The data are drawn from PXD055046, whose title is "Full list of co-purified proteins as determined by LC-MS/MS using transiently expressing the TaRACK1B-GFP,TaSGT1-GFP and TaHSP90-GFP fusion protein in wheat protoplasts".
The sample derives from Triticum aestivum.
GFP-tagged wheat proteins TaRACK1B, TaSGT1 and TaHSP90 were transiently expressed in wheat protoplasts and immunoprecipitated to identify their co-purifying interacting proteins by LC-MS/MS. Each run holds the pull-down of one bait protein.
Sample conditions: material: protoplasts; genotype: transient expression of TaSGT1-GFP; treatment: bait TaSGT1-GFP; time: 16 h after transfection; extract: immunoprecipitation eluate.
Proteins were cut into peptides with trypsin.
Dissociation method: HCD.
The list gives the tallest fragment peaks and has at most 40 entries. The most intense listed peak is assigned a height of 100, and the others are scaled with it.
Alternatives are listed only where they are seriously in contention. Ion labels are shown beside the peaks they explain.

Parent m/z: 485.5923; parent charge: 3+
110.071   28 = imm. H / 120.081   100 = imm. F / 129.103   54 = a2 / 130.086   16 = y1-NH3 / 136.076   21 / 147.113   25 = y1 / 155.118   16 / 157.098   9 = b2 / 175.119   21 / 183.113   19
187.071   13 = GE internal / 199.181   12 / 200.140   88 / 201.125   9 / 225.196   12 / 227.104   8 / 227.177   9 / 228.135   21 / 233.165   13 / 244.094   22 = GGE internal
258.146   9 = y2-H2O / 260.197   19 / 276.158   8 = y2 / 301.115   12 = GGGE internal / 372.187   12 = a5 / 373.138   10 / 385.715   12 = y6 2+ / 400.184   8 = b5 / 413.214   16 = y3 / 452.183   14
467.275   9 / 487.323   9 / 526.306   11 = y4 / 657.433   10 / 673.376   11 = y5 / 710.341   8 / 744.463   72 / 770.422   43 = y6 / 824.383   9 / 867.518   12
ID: VGGGEVSVPFLHEK [very high, 99%]
Mods: none
Chemical formula: C66H103N17O20
Precursor mass error: -1.0 ppm
Backbone bonds with an ion: 8 of 13
Precursor neutral mass: 1453.755 Da
Residues whose order the peaks leave open: V1-G2, G3-E5, V6-V8